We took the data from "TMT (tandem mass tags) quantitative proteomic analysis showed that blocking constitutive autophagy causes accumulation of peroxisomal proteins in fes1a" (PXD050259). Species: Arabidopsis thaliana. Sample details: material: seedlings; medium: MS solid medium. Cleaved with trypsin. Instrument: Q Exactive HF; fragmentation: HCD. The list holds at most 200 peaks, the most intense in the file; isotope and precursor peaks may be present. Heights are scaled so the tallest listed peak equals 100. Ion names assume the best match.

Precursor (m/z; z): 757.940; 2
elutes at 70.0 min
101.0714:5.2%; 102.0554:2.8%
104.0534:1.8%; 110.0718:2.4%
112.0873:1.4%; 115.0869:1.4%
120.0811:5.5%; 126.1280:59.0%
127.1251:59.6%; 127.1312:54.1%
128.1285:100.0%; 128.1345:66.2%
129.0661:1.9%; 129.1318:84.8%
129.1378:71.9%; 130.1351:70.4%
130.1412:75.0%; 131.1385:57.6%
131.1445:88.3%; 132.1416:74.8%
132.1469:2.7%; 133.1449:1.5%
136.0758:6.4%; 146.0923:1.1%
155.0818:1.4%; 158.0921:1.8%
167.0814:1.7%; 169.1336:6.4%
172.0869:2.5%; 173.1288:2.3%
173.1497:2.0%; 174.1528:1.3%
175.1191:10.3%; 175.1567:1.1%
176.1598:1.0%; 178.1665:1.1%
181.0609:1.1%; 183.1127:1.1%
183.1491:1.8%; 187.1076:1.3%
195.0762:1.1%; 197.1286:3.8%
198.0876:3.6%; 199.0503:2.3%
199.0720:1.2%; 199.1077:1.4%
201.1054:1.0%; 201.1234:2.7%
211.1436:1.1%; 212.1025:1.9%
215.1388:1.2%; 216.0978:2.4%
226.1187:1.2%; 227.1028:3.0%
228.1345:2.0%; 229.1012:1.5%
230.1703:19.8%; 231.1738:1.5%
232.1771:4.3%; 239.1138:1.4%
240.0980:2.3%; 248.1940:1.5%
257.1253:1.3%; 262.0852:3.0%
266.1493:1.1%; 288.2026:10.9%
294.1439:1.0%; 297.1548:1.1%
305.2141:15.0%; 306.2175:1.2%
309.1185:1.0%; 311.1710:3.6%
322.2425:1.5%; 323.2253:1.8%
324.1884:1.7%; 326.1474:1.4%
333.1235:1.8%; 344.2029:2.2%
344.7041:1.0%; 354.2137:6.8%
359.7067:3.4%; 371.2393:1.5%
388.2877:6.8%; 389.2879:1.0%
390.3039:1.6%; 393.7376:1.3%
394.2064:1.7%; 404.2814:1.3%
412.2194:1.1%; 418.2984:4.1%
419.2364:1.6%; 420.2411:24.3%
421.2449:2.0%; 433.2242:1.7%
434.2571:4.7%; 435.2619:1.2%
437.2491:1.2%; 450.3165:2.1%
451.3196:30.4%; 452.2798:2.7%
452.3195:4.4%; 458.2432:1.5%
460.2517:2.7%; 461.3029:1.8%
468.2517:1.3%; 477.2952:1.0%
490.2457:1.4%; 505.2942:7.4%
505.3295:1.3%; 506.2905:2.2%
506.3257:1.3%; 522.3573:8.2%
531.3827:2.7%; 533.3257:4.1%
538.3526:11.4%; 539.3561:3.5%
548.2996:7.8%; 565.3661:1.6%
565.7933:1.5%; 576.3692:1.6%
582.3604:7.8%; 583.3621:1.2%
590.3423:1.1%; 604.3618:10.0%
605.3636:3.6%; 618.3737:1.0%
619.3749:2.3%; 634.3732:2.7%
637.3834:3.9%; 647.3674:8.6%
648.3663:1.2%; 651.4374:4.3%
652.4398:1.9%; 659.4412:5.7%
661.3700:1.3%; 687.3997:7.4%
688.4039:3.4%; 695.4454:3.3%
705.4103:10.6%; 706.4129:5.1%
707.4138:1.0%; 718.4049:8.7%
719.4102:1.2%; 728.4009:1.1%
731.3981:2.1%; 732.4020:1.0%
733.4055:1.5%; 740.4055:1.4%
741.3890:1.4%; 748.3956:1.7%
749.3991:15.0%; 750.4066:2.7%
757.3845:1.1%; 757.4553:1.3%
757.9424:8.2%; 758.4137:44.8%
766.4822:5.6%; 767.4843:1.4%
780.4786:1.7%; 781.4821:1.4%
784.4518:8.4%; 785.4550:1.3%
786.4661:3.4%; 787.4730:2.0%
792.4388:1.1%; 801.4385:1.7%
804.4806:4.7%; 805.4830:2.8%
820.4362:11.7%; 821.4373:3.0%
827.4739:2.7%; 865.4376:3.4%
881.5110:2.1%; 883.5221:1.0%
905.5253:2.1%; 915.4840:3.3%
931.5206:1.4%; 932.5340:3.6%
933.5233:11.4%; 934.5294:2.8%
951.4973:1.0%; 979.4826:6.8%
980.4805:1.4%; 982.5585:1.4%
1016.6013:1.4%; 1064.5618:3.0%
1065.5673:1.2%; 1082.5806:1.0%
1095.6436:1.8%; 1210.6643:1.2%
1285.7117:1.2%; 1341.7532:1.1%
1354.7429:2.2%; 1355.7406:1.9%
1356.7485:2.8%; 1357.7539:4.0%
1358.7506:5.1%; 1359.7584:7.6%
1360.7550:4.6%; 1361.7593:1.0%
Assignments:
* 451.32 = y1
* 582.36 = y2
* 695.45 = y3
* 766.48 = y4
* 881.51 = y5
* 982.56 = y6
* 1095.64 = y7
* 420.24 = b1
* 533.33 = b2
* 634.37 = b3
* 749.40 = b4
* 820.44 = b5
* 933.52 = b6
* 1064.56 = b7
* 505.33 = a2
* 792.44 = a5
* 905.53 = a6
* 757.94 = p(2+)
* 104.05 = imm. M
* 305.21 = tag ion
* 126.13 = reporter
* 127.13 = reporter
* 127.13 = reporter
* 128.13 = reporter
* 128.13 = reporter
* 129.13 = reporter
* 129.14 = reporter
* 130.14 = reporter
* 130.14 = reporter
* 131.14 = reporter
* 131.14 = reporter
* 132.14 = reporter
* 132.15 = reporter
* 133.14 = reporter
* 306.22 = tag ion 13C
* 421.24 = b1 13C
* 452.32 = y1 13C
* 583.36 = y2 13C
* 750.41 = b4 13C
* 767.48 = y4 13C
* 821.44 = b5 13C
* 934.53 = b6 13C
* 1065.57 = b7 13C
Top candidate: [TMTpro]-DLTDALMK[TMTpro] (99%)
Calculated monoisotopic mass: 1513.8671 Da; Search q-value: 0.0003; Stretches of unproven order: none